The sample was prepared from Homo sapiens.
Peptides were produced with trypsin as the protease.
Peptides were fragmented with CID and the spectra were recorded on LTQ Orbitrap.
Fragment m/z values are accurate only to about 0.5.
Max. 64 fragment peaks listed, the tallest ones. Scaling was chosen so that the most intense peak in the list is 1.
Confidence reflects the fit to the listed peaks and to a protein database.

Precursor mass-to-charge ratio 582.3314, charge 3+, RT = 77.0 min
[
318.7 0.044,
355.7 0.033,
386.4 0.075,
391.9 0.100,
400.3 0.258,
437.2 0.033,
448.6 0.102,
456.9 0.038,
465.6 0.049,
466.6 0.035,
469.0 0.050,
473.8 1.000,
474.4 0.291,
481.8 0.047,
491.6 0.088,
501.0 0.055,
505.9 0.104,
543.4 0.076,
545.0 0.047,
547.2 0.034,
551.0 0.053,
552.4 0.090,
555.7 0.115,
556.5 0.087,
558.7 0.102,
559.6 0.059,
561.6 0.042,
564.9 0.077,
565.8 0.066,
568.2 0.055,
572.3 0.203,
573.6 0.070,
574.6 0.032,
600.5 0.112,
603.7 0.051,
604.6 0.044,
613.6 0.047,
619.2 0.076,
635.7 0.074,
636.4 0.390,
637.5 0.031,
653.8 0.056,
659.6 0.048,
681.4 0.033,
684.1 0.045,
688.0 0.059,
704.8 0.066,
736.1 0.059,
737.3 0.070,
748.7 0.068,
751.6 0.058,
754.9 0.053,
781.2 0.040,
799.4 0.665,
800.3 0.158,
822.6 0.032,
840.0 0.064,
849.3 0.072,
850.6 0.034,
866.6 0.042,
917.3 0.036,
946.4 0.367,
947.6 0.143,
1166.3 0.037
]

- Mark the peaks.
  [(849.3, "y7"), (946.4, "y8"), (473.8, "y8++"), (636.4, "b6"), (799.4, "b7"), (400.3, "b7++"), (448.6, "b8++"), (555.7, "b10++ or y9++"), (637.5, "b6 isotope"), (800.3, "b7 isotope"), (947.6, "y8 isotope")]

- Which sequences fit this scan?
  HSQLIGYPITLFVEK (prob. 0.99)

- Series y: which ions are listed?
  y7 and y8.